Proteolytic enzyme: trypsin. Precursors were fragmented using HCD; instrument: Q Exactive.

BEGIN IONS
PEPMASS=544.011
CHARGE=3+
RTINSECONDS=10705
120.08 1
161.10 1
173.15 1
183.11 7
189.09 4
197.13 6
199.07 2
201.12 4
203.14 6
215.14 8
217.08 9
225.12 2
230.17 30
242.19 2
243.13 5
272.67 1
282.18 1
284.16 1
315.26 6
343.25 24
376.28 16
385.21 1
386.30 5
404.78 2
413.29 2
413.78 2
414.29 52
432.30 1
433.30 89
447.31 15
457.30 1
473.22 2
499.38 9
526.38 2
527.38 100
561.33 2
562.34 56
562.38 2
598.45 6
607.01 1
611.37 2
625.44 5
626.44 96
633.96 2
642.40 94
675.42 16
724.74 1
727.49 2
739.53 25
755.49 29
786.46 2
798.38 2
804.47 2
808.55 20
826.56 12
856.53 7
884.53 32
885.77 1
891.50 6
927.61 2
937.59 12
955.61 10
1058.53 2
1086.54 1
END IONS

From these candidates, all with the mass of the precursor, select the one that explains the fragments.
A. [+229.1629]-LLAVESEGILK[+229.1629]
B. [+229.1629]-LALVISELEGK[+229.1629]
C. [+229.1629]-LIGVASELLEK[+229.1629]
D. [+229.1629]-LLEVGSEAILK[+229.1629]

Option B, [+229.1629]-LALVISELEGK[+229.1629].

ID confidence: 0.99
Fragment ions:
- 376.28: y1
- 433.30: y2
- 562.34: y3
- 675.42: y4
- 804.47: y5
- 891.50: y6
- 343.25: b1
- 414.29: b2
- 527.38: b3
- 626.44: b4
- 739.53: b5
- 826.56: b6
- 955.61: b7
- 272.67: y3-H2O(2+)
- 786.46: y5-H2O
- 808.55: b6-H2O
- 937.59: b7-H2O
- 315.26: a1
- 386.30: a2
- 499.38: a3
- 598.45: a4
- 927.61: a7
- 183.11: int IS-H2O
- 189.09: int SE-CO
- 199.07: int SE-H2O
- 201.12: int IS
- 215.14: int EL-CO
- 217.08: int SE
- 225.12: int EL-H2O
- 243.13: int EL
- 230.17: intact tag